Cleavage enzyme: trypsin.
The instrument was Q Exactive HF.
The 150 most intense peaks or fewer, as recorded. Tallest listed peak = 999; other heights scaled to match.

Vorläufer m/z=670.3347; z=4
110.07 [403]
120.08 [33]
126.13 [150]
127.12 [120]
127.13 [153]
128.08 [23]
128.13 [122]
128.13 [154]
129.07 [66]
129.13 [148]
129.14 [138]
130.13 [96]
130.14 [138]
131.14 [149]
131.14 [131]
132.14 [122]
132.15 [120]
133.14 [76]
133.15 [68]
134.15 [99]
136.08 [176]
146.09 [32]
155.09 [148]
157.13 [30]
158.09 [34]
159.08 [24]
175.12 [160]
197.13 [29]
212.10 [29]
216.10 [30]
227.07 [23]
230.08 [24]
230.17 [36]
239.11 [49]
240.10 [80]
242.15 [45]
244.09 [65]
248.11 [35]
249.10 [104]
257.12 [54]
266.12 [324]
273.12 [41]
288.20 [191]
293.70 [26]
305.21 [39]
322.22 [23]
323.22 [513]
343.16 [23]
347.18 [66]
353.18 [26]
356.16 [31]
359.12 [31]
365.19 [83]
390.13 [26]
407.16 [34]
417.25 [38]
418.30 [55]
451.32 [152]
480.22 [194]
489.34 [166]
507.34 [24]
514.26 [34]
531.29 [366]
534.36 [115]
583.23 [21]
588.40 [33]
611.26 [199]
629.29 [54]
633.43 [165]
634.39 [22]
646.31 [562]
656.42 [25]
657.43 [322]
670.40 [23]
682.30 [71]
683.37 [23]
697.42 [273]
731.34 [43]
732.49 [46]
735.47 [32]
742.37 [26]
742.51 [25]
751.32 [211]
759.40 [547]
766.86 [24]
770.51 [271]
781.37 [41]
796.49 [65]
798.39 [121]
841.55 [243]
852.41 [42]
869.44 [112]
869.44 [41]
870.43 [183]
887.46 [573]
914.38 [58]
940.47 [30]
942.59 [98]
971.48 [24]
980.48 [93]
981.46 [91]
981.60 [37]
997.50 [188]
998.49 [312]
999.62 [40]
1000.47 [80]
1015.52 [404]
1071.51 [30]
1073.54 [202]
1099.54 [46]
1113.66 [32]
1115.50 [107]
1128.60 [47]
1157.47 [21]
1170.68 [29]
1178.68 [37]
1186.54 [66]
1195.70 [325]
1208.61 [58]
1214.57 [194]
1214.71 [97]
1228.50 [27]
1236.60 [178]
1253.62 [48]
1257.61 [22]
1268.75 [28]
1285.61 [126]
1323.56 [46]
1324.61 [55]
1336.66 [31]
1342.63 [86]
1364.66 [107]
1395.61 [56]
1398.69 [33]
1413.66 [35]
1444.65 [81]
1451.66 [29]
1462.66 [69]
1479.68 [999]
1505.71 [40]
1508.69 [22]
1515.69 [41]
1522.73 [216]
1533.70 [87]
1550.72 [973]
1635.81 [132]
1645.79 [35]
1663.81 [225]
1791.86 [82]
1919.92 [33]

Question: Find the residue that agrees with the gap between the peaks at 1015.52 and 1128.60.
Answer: The residue matching the gap of 113.08 is leucine or isoleucine (L/I), residue mass 113.08.

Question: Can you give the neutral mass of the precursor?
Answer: Applying (m/z − 1.00728) × 4 yields 2677.310 Da.

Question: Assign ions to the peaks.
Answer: {"175.12": "y1 +R", "288.20": "y2 +L", "417.25": "y3 +E", "531.29": "y4 +N", "646.31": "y5 +D", "759.40": "y6 +L", "887.46": "y7 +Q", "1015.52": "y8 +Q", "1128.60": "y9 +I", "1073.54": "b7", "1236.60": "b8 +Y", "1364.66": "b9 +Q", "1479.68": "b10 +D", "1550.72": "b11 +A", "1663.81": "b12 +I", "1791.86": "b13 +Q", "1919.92": "b14 +Q", "158.09": "y1-NH3", "514.26": "y4-NH3", "629.29": "y5-NH3", "742.37": "y6-NH3", "869.44": "y7-H2O", "870.43": "y7-NH3", "997.50": "y8-H2O", "998.49": "y8-NH3", "1462.66": "b10-NH3", "731.34": "b10-H2O^2", "1533.70": "b11-NH3", "766.86": "b11-H2O^2", "1645.79": "b12-H2O", "1208.61": "a8", "1336.66": "a9", "1522.73": "a11", "1635.81": "a12", "159.08": "int(AS)", "216.10": "int(QD-CO)", "230.08": "int(DN)", "242.15": "int(IQ)", "244.09": "int(QD)", "257.12": "int(QQ)", "343.16": "int(QVD)", "359.12": "int(DNE)", "407.16": "int(YQD)", "110.07": "imm(H)", "136.08": "imm(Y)", "305.21": "cleaved tag", "126.13": "tag reporter", "127.12": "tag reporter", "127.13": "tag reporter", "128.13": "tag reporter", "128.13": "tag reporter", "129.13": "tag reporter", "129.14": "tag reporter", "130.13": "tag reporter", "130.14": "tag reporter", "131.14": "tag reporter", "131.14": "tag reporter", "132.14": "tag reporter", "132.15": "tag reporter", "133.14": "tag reporter", "133.15": "tag reporter", "134.15": "tag reporter"}

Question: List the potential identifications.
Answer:
1) [TMTpro]-HQVDMASYQDAIQQLDNELR (confidence 0.99)

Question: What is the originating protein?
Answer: Neurofilament heavy polypeptide (Nefh, P16884), residues 349 to 368.